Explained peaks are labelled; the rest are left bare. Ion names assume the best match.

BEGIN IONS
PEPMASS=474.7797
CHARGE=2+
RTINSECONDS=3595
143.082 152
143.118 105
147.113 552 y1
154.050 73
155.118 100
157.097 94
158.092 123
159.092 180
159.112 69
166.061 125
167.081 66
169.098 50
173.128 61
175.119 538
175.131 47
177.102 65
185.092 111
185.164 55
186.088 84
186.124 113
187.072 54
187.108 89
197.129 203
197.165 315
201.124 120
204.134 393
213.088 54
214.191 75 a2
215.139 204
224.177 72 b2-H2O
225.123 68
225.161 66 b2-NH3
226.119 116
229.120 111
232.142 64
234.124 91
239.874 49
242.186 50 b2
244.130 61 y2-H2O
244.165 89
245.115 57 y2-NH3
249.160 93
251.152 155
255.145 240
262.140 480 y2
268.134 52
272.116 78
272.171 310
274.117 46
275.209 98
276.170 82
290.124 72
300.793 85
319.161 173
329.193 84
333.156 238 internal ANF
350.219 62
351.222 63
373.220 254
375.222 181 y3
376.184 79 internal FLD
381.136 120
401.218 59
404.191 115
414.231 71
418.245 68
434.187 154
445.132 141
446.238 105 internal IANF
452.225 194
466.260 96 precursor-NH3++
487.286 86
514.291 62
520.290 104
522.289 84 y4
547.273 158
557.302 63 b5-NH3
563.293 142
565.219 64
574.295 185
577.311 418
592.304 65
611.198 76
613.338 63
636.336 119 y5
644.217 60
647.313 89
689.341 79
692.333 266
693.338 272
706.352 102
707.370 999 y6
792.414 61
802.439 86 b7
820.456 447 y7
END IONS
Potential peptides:
1. KIANFLDK [99%]
Chemical formula: C44H73N11O12 | Calculated mass: 947.5440 Da | Precursor error: +0.9 ppm | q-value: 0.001 | Organism: Rattus norvegicus | Neutral mass: 947.545 Da
Probable co-eluting peptide: M[+15.9949]C[+57.0215]HPSVDGFTPR [z=3] - 175.119 (y1), 272.171 (y2), 373.220 (y3), 445.132 (b3), 520.290 (y4), 577.311 (y5), 692.333 (y6)

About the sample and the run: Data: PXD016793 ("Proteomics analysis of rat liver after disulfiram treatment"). The analysed material came from Rattus norvegicus. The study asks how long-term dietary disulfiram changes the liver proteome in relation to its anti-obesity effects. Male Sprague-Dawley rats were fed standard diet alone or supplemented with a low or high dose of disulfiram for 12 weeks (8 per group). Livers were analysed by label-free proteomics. Sample details: strain: Sprague-Dawley; material: liver; treatment: none (standard diet alone); dose: 0 mg/kg body weight; medium: standard diet; time: 12 weeks. Protein digestion was performed with trypsin. These are HCD spectra acquired on Q Exactive.